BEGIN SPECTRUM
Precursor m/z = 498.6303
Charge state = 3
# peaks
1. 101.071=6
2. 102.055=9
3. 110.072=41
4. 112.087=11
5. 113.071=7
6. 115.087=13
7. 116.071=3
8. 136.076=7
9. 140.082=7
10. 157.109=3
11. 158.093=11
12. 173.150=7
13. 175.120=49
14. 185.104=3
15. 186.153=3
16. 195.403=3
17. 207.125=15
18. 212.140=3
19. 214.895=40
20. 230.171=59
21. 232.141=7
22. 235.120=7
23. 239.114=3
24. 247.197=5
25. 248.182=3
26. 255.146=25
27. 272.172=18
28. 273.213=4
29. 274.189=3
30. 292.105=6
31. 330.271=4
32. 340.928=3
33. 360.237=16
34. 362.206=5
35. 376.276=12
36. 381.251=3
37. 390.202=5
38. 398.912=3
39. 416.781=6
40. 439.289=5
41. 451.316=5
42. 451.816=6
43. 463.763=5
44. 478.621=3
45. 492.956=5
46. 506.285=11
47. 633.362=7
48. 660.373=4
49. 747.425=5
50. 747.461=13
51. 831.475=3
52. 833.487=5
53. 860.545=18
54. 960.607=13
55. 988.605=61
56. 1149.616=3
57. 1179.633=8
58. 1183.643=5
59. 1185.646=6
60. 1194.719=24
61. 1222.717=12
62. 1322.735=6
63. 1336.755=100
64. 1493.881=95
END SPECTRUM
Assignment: (+229.16)-C(+57.02)K(+229.16)IQPHPR
Confidence: confident, 99%
Molecular formula: C60[13C]8H114N18[15N]2O15S
Theoretical neutral mass: 1492.8702 Da
Precursor error: -0.8 ppm
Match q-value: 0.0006
Observed mass: 1492.869 Da
Residues whose order the peaks leave open: P5-H6
Labelled peaks: immonium Q = 101.07, immonium H = 110.07, immonium R-17 = 112.09, y1-18 = 157.11, y1-17 = 158.09, y1 = 175.12, whole tag = 230.17, y2-17 = 255.15, y2 = 272.17, a1 = 362.21, b1 = 390.20, parent-17^3 = 492.96, y4 = 506.29, y6 = 747.43, b2 = 747.46, b3 = 860.55, a4 = 960.61, b4 = 988.61, a6 = 1194.72, b6 = 1222.72, parent = 1493.88

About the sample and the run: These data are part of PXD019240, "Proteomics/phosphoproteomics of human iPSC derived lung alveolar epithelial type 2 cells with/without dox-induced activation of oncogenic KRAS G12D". Sampled organism(s): Homo sapiens. The peptides result from digestion with trypsin. Instrument = Q Exactive HF-X. The software merged each recognised isotope cluster into one peak at charge 1.